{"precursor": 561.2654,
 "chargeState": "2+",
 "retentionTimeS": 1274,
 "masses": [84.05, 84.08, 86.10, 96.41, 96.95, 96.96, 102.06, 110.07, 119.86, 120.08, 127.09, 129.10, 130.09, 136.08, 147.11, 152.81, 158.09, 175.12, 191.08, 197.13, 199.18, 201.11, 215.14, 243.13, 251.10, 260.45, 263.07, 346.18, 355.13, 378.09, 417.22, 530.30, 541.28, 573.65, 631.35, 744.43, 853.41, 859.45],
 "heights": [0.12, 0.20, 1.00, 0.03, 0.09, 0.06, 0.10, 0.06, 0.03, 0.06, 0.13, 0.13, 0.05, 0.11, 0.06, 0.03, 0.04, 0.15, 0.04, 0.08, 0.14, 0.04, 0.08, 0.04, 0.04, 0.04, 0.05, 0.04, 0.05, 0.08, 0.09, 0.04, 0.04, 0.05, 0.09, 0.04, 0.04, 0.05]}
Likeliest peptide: M(ox)DDLTIAGGGR - 0.99
Calculated mass: 1120.5183 Da; Mass error: -1.8 ppm; Explained intensity: 50%; Backbone bonds with an ion: 7 of 10; Neutral mass: 1120.516 Da; Residues whose order the peaks leave open: M1-D2
Assigned peaks:
86.10 → immonium L/I
158.09 → y1-NH3
175.12 → y1
197.13 → internal-LT-H2O
215.14 → internal-LT
263.07 → b2
346.18 → y4
378.09 → b3
417.22 → y5
530.30 → y6
631.35 → y7
744.43 → y8
859.45 → y9

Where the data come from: Protease for the digest: trypsin. Fragmented by HCD.